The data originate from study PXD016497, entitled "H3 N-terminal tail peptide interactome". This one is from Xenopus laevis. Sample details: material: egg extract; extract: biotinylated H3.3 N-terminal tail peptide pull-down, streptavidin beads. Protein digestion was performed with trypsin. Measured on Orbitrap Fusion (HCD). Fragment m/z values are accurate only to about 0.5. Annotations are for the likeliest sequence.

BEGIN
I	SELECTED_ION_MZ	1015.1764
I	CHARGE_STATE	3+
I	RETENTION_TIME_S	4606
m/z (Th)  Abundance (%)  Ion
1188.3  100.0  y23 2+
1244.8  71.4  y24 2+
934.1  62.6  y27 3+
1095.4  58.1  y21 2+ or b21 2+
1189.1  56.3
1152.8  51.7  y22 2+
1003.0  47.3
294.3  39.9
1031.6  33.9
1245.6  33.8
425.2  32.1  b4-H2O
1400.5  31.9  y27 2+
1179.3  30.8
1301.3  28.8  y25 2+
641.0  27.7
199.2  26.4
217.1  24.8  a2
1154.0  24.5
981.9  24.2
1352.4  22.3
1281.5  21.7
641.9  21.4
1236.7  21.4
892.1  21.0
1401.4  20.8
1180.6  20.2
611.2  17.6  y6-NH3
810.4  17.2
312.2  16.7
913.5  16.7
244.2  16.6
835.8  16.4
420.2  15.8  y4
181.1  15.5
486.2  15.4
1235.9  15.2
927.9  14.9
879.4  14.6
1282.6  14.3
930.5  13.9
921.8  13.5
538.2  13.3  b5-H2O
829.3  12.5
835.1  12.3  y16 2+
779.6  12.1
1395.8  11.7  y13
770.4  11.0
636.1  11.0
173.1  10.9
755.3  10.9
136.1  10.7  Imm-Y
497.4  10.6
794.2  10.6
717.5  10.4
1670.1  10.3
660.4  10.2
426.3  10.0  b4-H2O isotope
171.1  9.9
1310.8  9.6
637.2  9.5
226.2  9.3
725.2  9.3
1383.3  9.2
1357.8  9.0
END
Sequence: MLPTIIADNAGYDSADLVSQLRAAHSEGK [0.90]
Formula: C130H211N37O45S
Calculated monoisotopic mass: 3042.5080 Da
Precursor mass error: -0.2 ppm
Explained intensity: 39%
Bond coverage: 8 of 28
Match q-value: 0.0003
Measured neutral mass: 3042.507 Da